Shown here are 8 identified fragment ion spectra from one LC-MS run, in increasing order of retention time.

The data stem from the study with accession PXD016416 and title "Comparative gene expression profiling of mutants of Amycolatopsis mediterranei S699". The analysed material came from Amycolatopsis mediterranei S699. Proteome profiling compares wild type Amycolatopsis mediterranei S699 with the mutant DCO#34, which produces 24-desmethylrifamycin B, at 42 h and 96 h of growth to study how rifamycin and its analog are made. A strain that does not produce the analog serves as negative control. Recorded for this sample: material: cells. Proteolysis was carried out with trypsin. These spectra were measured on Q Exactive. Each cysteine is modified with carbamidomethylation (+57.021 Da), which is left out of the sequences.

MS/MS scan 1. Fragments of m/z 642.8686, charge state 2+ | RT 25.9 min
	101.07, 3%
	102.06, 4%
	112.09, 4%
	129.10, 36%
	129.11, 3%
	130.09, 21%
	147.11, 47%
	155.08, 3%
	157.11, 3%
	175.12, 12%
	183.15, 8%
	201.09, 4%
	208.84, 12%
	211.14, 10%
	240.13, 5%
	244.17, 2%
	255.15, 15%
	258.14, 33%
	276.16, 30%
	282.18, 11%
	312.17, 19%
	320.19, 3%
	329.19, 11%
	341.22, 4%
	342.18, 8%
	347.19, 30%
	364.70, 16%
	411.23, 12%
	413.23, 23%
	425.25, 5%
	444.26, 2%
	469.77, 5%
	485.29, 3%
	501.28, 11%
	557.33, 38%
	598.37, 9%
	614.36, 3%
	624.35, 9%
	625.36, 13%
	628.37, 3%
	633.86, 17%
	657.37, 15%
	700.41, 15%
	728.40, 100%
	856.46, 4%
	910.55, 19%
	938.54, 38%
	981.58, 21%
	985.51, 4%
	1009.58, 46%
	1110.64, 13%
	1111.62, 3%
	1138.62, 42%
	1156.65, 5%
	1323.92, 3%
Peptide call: RTVQTAAPLAEK, very strong, 99%
Theoretical neutral mass: 1283.7197 Da
Backbone bonds with an ion: 6 of 11
From protein: Phosphoglycerate mutase (RAM_31260, A0A9R0P1P7)
Order taken from the database: R1-A6
Peak labels:
147.11	y1
276.16	y2
347.19	y3
557.33	y5
657.37	b6
329.19	b6++
728.40	b7
364.70	b7++
413.23	b8++
938.54	b9
469.77	b9++
1009.58	b10
1138.62	b11
129.10	y1-H2O
130.09	y1-NH3
258.14	y2-H2O
320.19	b6-H2O++
129.11	a1
700.41	a7
910.55	a9
981.58	a10
633.86	precursor-H2O++
183.15	internal PL-CO
201.09	internal AE
211.14	internal PL
240.13	internal AAP
282.18	internal APL
411.23	internal PLAE
101.07	immonium Q
102.06	immonium E
112.09	immonium R-NH3

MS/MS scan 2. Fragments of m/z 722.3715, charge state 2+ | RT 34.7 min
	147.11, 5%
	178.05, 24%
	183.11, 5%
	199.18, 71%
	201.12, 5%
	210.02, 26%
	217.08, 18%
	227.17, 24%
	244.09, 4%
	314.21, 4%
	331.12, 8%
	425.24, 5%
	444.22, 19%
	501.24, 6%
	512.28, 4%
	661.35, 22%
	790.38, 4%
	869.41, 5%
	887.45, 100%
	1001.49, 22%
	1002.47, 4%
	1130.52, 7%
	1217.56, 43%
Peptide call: LLSENPEGNLTEK, very strong, 99%
Theoretical neutral mass: 1442.7253 Da
Backbone bonds with an ion: 7 of 12
From protein: Circadian input-output histidine kinase CikA (RAM_34820, A0A9R0P368)
Order taken from the database: G8-E12
Peak labels:
147.11	y1
661.35	y6
790.38	y7
887.45	y8
444.22	y8++
1001.49	y9
501.24	y9++
1130.52	y10
1217.56	y11
227.17	b2
314.21	b3
425.24	b4-H2O
199.18	a2
183.11	internal LS-H2O
201.12	internal LS
217.08	internal SE
244.09	internal EN
331.12	internal SEN

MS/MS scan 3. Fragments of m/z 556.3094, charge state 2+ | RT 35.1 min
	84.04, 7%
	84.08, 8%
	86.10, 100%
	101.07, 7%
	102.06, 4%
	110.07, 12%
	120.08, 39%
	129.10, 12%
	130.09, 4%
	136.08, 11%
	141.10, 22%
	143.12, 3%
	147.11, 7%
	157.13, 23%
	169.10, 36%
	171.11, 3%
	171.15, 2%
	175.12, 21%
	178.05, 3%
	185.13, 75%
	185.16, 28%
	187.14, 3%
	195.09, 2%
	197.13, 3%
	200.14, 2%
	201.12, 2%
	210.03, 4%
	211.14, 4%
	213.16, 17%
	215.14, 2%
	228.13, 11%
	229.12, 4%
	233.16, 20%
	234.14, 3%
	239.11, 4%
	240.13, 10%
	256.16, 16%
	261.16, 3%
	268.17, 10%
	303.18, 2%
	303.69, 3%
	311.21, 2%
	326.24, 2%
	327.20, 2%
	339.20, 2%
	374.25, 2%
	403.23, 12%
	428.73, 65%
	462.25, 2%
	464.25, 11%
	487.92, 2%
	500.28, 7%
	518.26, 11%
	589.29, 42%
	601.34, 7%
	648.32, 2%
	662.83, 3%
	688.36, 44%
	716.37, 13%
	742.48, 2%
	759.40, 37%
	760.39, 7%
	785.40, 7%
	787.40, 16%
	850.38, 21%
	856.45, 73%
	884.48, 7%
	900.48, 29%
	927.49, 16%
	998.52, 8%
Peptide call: LAAPAVADVER, very strong, 99%
Theoretical neutral mass: 1110.6033 Da
Backbone bonds with an ion: 9 of 10
From protein: Winged helix DNA-binding domain-containing protein (RAM_14215, A0A9R0NVE7)
Order taken from the database: V9-E10
Peak labels:
175.12	y1
403.23	y3
518.26	y4
589.29	y5
688.36	y6
759.40	y7
856.45	y8
428.73	y8++
927.49	y9
464.25	y9++
998.52	y10
185.13	b2
256.16	b3
157.13	a2
141.10	internal AP-CO
143.12	internal AV-CO
169.10	internal AP
171.11	internal AV
201.12	internal VE-CO
229.12	internal VE
240.13	internal AAP
268.17	internal PAV
339.20	internal APAV
84.04	immonium E-H2O
86.10	immonium L/I
102.06	immonium E
Likely co-fragmented peptide: IVLADAQVAGR, charge 2, m/z 556.83; its peaks: b2 213.16, y3 303.18, b3 326.24, y6 601.34, y7 716.37, y8 787.40, y9 900.48

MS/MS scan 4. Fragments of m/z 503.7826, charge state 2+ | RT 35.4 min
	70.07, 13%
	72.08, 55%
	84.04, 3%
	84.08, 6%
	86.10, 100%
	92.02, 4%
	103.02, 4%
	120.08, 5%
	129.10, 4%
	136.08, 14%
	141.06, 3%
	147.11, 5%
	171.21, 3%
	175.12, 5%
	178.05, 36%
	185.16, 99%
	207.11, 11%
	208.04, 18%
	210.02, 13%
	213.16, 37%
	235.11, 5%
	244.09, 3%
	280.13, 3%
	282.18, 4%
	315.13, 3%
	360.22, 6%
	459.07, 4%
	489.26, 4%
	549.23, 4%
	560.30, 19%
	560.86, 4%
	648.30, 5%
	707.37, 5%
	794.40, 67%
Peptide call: LVSFAENVK, very strong, 99%
Theoretical neutral mass: 1005.5495 Da
Backbone bonds with an ion: 6 of 8
From protein: Methionine synthase (metH, A0A9R0UAI1)
Order taken from the database: L1-V2, N7-V8
Peak labels:
147.11	y1
360.22	y3
489.26	y4
560.30	y5
707.37	y6
794.40	y7
213.16	b2
129.10	y1-H2O
282.18	b3-H2O
185.16	a2
207.11	internal SF-CO
235.11	internal SF
244.09	internal EN
315.13	internal AEN
72.08	immonium V
84.04	immonium E-H2O
84.08	immonium K-NH3
86.10	immonium L/I
120.08	immonium F

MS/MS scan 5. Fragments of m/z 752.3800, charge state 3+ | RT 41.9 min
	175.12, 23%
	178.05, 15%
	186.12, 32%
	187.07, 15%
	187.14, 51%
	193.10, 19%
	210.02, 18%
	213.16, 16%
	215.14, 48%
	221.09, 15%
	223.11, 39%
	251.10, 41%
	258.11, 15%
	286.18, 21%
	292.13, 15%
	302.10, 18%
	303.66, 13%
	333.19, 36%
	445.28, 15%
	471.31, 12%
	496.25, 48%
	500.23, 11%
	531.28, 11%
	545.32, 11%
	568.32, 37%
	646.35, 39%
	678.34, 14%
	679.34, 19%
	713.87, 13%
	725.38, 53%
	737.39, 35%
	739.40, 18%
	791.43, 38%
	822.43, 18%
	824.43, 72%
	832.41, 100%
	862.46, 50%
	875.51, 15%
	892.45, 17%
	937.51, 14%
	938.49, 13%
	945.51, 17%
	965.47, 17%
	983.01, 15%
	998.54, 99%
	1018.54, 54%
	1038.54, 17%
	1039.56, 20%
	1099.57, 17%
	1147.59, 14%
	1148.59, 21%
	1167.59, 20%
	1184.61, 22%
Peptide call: IGKPDEVM[Oxidation]TTETLSQLYGTR, strong, 90%
Theoretical neutral mass: 2254.1151 Da
Backbone bonds with an ion: 9 of 19
From protein: Metal ABC transporter ATPase (RAM_44630, A0A9R0P6T8)
Order taken from the database: I1-V7, M8-T10, Q15-L16, G18-T19
Peak labels:
175.12	y1
333.19	y3
496.25	y4
737.39	y6
824.43	y7
937.51	y8
1038.54	y9
1167.59	y10
739.40	b7

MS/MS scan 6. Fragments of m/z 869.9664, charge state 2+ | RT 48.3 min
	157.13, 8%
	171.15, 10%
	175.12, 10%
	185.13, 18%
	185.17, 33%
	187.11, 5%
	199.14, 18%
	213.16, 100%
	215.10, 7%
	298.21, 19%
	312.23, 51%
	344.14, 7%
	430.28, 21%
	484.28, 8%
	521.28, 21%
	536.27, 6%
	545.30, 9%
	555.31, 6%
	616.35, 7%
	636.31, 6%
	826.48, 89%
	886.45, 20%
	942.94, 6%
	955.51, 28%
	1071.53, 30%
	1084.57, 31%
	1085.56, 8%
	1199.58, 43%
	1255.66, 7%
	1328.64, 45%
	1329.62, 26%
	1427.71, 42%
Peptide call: AILADALGQHLDAFQR, very strong, 99%
Theoretical neutral mass: 1737.9162 Da
Backbone bonds with an ion: 9 of 15
From protein: Phosphoglycerate mutase (RAM_23610, A0A9R0NYZ6)
Order taken from the database: A1-I2, A4-D5, G8-Q9, H10-L11, A13-Q15
Peak labels:
175.12	y1
521.28	y4
636.31	y5
886.45	y7
1071.53	y9
536.27	y9++
1255.66	y11
185.13	b2
298.21	b3
484.28	b5
555.31	b6
157.13	a2

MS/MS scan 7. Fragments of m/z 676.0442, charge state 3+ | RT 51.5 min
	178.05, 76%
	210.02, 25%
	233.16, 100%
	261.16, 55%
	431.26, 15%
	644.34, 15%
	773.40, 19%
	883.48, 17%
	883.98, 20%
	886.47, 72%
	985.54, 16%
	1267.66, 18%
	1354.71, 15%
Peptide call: FILGLGASGPQVIEGFHGVK, strong, 90%
Theoretical neutral mass: 2025.1047 Da
Backbone bonds with an ion: 8 of 19
From protein: Oxidoreductase (RAM_15125, A0A9R0NVR0)
Order taken from the database: F1-I2, L3-G4, L5-A7, G9-Q11, G15-K20
Peak labels:
644.34	y6
773.40	y7
886.47	y8
985.54	y9
1267.66	y12
1354.71	y13
883.48	y18++
261.16	b2
431.26	b4
233.16	a2
883.98	y18++ iso1

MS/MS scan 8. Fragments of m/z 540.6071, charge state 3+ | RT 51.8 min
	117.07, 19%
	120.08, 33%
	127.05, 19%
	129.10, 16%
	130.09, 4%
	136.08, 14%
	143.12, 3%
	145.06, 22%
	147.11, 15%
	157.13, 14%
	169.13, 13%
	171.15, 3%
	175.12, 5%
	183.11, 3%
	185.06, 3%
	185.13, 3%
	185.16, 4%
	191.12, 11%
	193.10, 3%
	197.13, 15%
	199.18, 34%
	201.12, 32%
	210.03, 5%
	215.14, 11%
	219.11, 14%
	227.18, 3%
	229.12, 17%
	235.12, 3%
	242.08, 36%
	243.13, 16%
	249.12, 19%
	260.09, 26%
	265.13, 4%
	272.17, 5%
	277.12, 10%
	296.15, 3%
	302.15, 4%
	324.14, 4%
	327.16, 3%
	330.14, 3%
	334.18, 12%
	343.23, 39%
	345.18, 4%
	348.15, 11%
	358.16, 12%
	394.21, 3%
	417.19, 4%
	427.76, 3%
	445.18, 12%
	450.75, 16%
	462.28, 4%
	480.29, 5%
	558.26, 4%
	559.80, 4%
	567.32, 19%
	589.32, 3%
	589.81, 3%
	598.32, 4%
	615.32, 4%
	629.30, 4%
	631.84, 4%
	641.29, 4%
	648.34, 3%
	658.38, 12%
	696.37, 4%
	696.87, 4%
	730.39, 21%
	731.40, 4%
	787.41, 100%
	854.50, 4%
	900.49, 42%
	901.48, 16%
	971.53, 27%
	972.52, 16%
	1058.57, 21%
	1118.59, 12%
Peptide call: GSDLEFALGYSHPVK, very strong, 99%
Theoretical neutral mass: 1618.7991 Da
Backbone bonds with an ion: 11 of 14
From protein: Large ribosomal subunit protein uL6 (rplF, A0A9R0NRB1)
Order taken from the database: G1-S2, L4-E5, P13-V14
Peak labels:
147.11	y1
343.23	y3
480.29	y4
567.32	y5
730.39	y6
787.41	y7
394.21	y7++
900.49	y8
450.75	y8++
971.53	y9
1118.59	y10
559.80	y10++
145.06	b2
260.09	b3
129.10	y1-H2O
130.09	y1-NH3
462.28	y4-H2O
615.32	y11-H2O++
127.05	b2-H2O
242.08	b3-H2O
117.07	a2
157.13	internal AL-CO
169.13	internal PV-CO
185.13	internal AL
191.12	internal FA-CO
197.13	internal PV
201.12	internal DL-CO
215.14	internal LE-CO
219.11	internal FA
229.12	internal DL
235.12	internal HP
243.13	internal LE
249.12	internal EF-CO
277.12	internal EF
330.14	internal EFA-H2O
334.18	internal HPV
348.15	internal EFA
358.16	internal DLE
445.18	internal GYSH
120.08	immonium F
136.08	immonium Y